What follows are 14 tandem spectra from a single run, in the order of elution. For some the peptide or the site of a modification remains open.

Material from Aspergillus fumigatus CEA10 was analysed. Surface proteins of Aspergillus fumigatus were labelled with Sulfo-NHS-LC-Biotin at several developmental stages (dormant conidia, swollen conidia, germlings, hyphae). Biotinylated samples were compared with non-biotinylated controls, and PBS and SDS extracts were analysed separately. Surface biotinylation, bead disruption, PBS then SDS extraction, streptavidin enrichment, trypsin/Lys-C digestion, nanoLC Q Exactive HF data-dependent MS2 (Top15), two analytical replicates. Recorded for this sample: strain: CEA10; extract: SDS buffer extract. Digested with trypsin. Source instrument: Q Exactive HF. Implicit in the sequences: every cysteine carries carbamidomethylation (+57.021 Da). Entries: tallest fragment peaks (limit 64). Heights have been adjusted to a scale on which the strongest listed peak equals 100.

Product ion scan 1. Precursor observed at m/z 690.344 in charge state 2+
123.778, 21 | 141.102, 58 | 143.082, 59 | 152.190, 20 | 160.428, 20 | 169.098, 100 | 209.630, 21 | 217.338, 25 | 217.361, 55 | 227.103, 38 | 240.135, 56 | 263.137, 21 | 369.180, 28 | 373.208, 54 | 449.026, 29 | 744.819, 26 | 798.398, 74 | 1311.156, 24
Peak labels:
373.208 → y3
798.398 → y7
143.082 → b2
240.135 → int. AAP
369.180 → int. PAAE
Candidates: {"AAAPAAEPEAQPEK": 0.60, "anything else": 0.40}
Precursor neutral mass: 1378.673 Da

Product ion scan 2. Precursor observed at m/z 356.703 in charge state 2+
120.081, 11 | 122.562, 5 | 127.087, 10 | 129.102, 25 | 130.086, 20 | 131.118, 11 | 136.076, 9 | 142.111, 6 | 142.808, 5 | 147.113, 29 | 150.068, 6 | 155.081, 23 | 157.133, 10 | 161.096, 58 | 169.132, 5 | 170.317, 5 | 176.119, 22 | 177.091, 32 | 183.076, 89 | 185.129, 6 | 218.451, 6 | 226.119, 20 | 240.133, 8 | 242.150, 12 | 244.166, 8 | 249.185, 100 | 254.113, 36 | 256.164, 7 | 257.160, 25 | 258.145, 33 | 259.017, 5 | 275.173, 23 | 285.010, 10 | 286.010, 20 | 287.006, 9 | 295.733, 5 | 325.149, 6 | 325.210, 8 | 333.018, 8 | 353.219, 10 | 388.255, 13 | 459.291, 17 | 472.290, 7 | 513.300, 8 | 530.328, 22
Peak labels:
147.113 → y1
275.173 → y2
388.255 → y3
459.291 → y4
530.328 → y5
183.076 → b2
254.113 → b3
325.149 → b4
129.102 → y1-H2O
130.086 → y1-NH3
257.160 → y2-H2O
258.145 → y2-NH3
513.300 → y5-NH3
155.081 → a2
226.119 → a3
157.133 → int. AI-CO
185.129 → int. AI
240.133 → int. PAA
242.150 → int. IQ
256.164 → int. AAI
353.219 → int. PAAI
Candidates: {"(fo)-GPAAIQK": 0.85, "anything else": 0.15}
Bonds covered: 5 of 6
Precursor neutral mass: 711.391 Da
Order not fixed by the main ion series: G1-P2

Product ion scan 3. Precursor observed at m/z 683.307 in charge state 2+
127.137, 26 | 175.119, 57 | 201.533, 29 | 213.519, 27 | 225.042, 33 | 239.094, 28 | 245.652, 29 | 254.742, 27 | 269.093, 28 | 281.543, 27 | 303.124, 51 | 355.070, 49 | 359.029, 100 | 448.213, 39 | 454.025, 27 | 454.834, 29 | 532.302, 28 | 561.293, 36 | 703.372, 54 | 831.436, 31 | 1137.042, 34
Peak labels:
175.119 → y1
448.213 → y4
561.293 → y5
703.372 → y7
831.436 → y9
Candidates: {"EGNSM(ox)GAAALGTDR": 0.90}
Bonds covered: 5 of 13
Precursor neutral mass: 1364.599 Da
Order not fixed by the main ion series: E1-M5, G6-A7, G11-D13

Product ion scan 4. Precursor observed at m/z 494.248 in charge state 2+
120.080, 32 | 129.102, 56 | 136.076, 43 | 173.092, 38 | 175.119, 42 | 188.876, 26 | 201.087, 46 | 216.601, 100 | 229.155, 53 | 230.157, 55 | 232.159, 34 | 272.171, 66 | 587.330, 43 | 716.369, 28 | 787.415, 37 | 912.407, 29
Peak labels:
175.119 → y1
272.171 → y2
587.330 → y4
716.369 → y5
787.415 → y6
201.087 → b2
173.092 → a2
Candidates: {"EAAELW(ox)PR": 0.70, "anything else": 0.30}
Precursor neutral mass: 986.481 Da

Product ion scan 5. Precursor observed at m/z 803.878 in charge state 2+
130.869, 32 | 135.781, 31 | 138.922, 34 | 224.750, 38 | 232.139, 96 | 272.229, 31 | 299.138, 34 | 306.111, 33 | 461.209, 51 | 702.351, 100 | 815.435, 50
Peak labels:
232.139 → y2
461.209 → y4
702.351 → y6
815.435 → y7
Candidates: {"ASGAEDFNILQNN(deam)GR": 0.65, "anything else": 0.35}
Precursor neutral mass: 1605.741 Da

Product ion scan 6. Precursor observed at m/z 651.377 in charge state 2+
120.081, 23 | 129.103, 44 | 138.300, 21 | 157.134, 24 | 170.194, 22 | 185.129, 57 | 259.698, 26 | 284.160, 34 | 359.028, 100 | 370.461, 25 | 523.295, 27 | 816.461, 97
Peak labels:
523.295 → y5
816.461 → y8
185.129 → b2
129.103 → y1-H2O
157.134 → a2
120.081 → imm. F
Candidates: {"AITSLPPVATGFK": 0.90}
Bonds covered: 3 of 12
Precursor neutral mass: 1300.739 Da
Order not fixed by the main ion series: A1-I2, T3-L5, P6-V8, A9-K13

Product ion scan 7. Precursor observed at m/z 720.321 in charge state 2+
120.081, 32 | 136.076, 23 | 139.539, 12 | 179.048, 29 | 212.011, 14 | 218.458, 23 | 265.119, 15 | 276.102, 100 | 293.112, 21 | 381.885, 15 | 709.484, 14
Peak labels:
179.048 → y1
276.102 → y2
293.112 → b2
265.119 → a2
136.076 → imm. Y
Candidates: {"EYIVSEIDQSPC": 0.80, "anything else": 0.20}
Precursor neutral mass: 1438.627 Da

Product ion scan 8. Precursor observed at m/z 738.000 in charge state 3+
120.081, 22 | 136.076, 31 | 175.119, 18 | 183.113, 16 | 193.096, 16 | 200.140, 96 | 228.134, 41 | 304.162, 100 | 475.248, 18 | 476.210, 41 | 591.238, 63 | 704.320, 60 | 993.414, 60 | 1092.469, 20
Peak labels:
175.119 → y1
304.162 → y2
476.210 → y4
591.238 → y5
704.320 → y6
993.414 → y9
228.134 → b2
200.140 → a2
136.076 → imm. Y
Candidates: {"NILGYTEDDVVSSDLN(deam)GDER": 0.90}
Bonds covered: 7 of 19
Precursor neutral mass: 2210.978 Da
Order not fixed by the main ion series: N1-I2, L3-V11, S12-D14, G17-D18

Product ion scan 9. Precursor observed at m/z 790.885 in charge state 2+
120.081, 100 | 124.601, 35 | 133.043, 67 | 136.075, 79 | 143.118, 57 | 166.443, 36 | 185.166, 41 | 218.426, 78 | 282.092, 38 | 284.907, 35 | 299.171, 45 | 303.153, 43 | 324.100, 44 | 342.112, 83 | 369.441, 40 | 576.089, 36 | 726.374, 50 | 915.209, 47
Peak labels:
342.112 → y2
299.171 → b3
726.374 → b8
324.100 → y2-H2O
143.118 → a2
133.043 → imm. C(cam)
136.075 → imm. Y
Candidates: {"AVQAAEGVVEATICY": 0.60, "anything else": 0.40}
Precursor neutral mass: 1579.755 Da

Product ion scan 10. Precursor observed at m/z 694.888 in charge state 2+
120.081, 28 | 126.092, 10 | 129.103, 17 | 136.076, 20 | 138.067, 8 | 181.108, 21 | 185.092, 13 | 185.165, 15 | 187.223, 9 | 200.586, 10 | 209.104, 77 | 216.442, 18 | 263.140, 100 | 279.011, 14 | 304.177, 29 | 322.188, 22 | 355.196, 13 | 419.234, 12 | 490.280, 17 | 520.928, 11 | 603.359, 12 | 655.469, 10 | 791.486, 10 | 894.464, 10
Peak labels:
263.140 → y2
209.104 → b2
322.188 → b3
603.359 → b6
304.177 → b3-H2O
181.108 → a2
490.280 → int. PLAHA
120.081 → imm. F
Candidates: {"HALPLAHATLTPF": 0.90}
Bonds covered: 4 of 12
Precursor neutral mass: 1387.761 Da
Order not fixed by the main ion series: H1-A2, P4-A6, H7-T11, P12-F13

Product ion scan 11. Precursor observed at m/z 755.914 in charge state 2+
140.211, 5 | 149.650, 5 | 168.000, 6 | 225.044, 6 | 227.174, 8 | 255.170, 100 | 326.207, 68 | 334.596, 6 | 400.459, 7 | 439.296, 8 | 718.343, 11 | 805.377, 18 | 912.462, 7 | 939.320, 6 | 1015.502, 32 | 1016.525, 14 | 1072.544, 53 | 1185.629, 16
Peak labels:
718.343 → y6
805.377 → y7
1015.502 → y9
1072.544 → y10
1185.629 → y11
255.170 → b2
326.207 → b3
439.296 → b4
227.174 → a2
Candidates: {"(fo)-LLAIGPLSEQTGQR": 0.35, "anything else": 0.65}
Precursor neutral mass: 1509.813 Da

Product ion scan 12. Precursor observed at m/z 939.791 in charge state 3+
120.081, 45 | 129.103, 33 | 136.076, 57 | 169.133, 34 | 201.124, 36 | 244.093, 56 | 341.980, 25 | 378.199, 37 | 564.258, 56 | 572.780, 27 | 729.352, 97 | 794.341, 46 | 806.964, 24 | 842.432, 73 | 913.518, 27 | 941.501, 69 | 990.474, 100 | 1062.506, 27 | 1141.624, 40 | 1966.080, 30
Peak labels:
378.199 → y4
564.258 → y6
794.341 → y8
990.474 → y10
729.352 → b7
842.432 → b8
941.501 → b9
1141.624 → b11
129.103 → y1-H2O
201.124 → int. SI
244.093 → int. NE
Candidates: {"REGASIDLVTVNENAADAPVETADSSGK picked at isotope +1": 0.90}
Bonds covered: 8 of 27
Precursor neutral mass: 2816.351 Da (M+1 peak)
Order not fixed by the main ion series: R1-D7, T10-V11, N12-A18, P19-V20, E21-T22, A23-D24, S25-K28

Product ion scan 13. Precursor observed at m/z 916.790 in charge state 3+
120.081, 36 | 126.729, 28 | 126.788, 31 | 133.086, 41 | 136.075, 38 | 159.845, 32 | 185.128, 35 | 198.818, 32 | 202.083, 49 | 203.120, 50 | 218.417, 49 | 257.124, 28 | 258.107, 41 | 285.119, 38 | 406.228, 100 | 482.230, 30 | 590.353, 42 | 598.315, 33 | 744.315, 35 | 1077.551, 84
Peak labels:
406.228 → y4
590.353 → y6
1077.551 → y12
202.083 → b2
285.119 → b3-H2O
744.315 → b7-NH3
185.128 → int. AL
257.124 → int. NAA
258.107 → int. EQ
Candidates: {"SNTLTDEDLQALEQLGSSNAAAITASK": 0.60, "anything else": 0.40}
Precursor neutral mass: 2747.348 Da

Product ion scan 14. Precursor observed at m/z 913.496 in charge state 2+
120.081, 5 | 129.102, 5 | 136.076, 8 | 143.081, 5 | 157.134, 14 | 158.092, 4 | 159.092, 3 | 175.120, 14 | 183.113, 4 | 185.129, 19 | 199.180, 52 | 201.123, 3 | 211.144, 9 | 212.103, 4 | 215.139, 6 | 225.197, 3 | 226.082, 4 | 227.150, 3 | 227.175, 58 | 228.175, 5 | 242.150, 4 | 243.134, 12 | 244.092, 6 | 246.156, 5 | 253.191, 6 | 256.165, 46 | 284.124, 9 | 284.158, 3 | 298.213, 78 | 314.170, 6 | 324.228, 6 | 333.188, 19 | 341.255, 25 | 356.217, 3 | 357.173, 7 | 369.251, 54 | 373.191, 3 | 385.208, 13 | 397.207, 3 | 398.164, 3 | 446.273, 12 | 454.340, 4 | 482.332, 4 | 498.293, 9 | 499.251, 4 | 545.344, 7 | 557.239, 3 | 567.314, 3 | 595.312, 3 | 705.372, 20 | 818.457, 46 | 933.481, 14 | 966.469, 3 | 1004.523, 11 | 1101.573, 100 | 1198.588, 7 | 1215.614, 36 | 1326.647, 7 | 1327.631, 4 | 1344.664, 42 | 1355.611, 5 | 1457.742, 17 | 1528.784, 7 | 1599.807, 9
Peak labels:
175.120 → y1
246.156 → y2
333.188 → y3
446.273 → y4
545.344 → y5
705.372 → y6
818.457 → y7
933.481 → y8
1004.523 → y9
1101.573 → y10
1215.614 → y11
1344.664 → y12
1457.742 → y13
1528.784 → y14
1599.807 → y15
227.175 → b2
298.213 → b3
369.251 → b4
482.332 → b5
158.092 → y1-NH3
1198.588 → y11-NH3
1326.647 → y12-H2O
1327.631 → y12-NH3
199.180 → a2
341.255 → a4
454.340 → a5
143.081 → int. AA
157.134 → int. IA-CO
183.113 → int. IS-H2O
185.129 → int. IA
201.123 → int. IS
212.103 → int. NP
215.139 → int. IE-CO
226.082 → int. EN-H2O
243.134 → int. IE
244.092 → int. EN
256.165 → int. IAA
284.124 → int. PAD
314.170 → int. AIE
373.191 → int. ICV
385.208 → int. AAIE
397.207 → int. PADI
557.239 → int. PADIC
Candidates: {"IIAAIENPADICVISAR": 0.99}
Bonds covered: 15 of 16
Precursor neutral mass: 1824.977 Da
Order not fixed by the main ion series: none